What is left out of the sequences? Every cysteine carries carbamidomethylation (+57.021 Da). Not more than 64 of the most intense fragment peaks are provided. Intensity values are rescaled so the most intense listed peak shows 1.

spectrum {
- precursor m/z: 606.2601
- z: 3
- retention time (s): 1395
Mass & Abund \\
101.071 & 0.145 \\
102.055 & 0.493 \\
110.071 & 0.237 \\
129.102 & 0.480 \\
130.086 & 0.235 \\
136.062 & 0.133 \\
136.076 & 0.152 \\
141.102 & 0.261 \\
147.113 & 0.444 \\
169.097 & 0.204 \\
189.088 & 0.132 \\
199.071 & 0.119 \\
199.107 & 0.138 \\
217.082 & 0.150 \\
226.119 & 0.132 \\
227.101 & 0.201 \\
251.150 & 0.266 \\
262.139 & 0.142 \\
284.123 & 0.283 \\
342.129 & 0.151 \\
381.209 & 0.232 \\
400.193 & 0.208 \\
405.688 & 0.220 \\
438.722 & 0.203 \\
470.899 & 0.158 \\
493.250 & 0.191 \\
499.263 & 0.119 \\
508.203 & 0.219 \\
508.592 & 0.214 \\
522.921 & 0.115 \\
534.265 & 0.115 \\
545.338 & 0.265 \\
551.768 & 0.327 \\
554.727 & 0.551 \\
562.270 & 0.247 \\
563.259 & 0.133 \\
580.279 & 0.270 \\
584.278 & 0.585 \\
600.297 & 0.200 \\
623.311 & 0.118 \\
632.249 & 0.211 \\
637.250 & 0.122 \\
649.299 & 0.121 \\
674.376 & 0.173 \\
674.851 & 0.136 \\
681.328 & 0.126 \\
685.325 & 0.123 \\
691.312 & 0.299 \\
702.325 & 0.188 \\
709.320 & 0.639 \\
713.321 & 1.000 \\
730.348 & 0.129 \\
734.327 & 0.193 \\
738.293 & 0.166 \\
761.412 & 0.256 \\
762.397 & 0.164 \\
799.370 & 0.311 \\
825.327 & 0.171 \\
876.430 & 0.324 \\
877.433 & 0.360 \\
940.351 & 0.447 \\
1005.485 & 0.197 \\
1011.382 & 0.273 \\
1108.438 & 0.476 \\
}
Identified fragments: 147.113 (y1); 262.139 (y2); 189.088 (y3++); 508.203 (y4); 637.250 (y5); 738.293 (y6); 825.327 (y7); 940.351 (y8); 1011.382 (y9); 1108.438 (y10); 554.727 (y10++); 251.150 (b2); 493.250 (b5); 580.279 (b6); 709.320 (b7); 129.102 (y1-H2O); 130.086 (y1-NH3); 562.270 (b6-H2O); 563.259 (b6-NH3); 691.312 (b7-H2O); 681.328 (a7); 284.123 (internal-PAD); 102.055 (Imm-E); 110.071 (Imm-H)
Leading candidate: IHGANSEPADSTEMDDK
Estimated probability: 0.99
Modifications: none
Chemical formula: C72H113N21O32S
Theoretical neutral mass: 1815.7581 Da
Share of listed intensity explained: 45%
Bonds covered: 13 of 16
Protein's organism: Homo sapiens
Measured neutral mass: 1815.758 Da
Stretches of unproven order: I1-H2, G3-N5

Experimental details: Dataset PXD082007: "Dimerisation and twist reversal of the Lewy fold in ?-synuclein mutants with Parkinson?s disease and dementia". This one is from Homo sapiens. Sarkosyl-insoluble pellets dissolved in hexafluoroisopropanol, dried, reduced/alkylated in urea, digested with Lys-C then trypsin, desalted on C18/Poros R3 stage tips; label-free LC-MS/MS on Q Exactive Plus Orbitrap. Sample conditions: material: brain; extract: sarkosyl-insoluble fraction; method: label-free LC-MS/MS, Q Exactive Plus. Cleavage enzyme: trypsin. Note that fragmentation was by HCD.